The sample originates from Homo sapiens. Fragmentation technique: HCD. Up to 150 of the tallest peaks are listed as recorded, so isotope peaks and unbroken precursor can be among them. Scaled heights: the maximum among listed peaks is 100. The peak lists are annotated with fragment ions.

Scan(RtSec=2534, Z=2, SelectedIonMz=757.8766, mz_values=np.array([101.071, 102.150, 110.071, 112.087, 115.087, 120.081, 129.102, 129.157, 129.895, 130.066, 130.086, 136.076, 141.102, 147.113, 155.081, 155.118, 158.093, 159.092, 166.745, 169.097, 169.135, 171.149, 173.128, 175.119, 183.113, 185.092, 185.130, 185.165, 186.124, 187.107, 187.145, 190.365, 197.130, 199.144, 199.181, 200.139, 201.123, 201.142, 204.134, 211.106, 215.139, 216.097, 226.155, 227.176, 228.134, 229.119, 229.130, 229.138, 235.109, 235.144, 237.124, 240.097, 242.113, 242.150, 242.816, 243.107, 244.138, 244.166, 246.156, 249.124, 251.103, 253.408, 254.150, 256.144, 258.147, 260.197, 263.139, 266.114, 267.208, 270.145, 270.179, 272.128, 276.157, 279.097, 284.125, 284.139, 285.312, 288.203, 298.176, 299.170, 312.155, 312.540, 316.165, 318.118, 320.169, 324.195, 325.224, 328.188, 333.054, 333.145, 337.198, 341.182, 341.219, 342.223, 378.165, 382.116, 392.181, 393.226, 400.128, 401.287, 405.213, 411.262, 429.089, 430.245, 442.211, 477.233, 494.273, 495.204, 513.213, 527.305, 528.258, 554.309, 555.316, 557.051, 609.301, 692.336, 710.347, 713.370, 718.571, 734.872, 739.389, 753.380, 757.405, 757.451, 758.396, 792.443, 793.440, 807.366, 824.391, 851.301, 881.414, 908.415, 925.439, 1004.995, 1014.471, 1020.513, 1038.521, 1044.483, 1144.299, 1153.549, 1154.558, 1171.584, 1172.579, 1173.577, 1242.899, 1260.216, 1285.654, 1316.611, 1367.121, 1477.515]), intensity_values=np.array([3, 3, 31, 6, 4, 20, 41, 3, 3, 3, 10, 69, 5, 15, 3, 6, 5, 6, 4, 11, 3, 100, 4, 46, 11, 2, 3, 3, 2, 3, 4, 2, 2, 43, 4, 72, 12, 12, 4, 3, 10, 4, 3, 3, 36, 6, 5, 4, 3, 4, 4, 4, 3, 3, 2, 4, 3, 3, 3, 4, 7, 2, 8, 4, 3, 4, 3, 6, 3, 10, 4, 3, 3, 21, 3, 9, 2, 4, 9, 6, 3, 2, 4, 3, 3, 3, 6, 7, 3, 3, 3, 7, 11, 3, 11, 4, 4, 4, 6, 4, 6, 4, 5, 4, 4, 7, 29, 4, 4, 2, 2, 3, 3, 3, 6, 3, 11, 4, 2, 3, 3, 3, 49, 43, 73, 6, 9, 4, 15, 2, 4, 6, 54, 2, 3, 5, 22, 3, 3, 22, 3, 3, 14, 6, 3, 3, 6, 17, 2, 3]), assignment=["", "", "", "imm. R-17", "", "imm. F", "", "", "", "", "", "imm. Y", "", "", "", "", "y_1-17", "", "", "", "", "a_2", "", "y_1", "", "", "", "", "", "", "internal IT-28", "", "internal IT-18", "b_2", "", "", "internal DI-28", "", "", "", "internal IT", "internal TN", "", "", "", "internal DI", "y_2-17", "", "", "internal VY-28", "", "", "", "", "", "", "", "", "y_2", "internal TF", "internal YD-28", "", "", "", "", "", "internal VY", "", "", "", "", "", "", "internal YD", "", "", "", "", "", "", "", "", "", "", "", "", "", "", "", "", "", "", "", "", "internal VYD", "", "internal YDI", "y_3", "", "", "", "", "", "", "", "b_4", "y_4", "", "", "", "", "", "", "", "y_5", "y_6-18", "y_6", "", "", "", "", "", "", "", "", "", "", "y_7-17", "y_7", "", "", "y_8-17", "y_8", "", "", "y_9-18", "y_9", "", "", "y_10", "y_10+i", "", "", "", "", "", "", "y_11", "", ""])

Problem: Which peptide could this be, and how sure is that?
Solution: VVYDITNTDTFAR
Confidence in the match: confident, 99%

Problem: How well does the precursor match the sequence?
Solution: The computed m/z is 757.8779; the error is therefore -1.7 ppm.